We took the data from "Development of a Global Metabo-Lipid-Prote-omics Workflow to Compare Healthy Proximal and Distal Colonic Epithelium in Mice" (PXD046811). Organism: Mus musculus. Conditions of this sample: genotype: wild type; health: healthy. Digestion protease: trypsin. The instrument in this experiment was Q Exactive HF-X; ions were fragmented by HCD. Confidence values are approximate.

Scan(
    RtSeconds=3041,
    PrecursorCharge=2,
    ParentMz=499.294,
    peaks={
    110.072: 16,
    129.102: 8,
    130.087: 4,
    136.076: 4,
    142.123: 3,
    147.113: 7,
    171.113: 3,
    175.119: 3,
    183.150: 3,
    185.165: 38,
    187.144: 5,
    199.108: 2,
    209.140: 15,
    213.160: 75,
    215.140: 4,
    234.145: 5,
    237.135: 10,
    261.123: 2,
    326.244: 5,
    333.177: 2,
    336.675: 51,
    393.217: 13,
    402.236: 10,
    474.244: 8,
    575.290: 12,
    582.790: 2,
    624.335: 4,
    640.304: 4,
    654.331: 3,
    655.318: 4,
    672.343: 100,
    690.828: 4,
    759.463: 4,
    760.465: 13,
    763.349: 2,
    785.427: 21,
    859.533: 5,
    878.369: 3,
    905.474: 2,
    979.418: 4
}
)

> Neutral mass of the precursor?
That works out to 996.573 Da: (m/z − 1.00728) × 2.

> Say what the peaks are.
175.119 is y(1), 474.244 is y(4), 575.290 is y(5), 672.343 is y(6), 336.675 is y(6)^2, 785.427 is y(7), 393.217 is y(7)^2, 213.160 is b(2), 326.244 is b(3), 654.331 is y(6)-18, 655.318 is y(6)-17, 185.165 is a(2), 171.113 is int. PT-28, 199.108 is int. PT

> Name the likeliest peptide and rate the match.
VLLPTGNQR [almost certain]

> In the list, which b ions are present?
b2 and b3.

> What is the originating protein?
Smoothelin (Smtn, Q921U8), residues 475 to 483.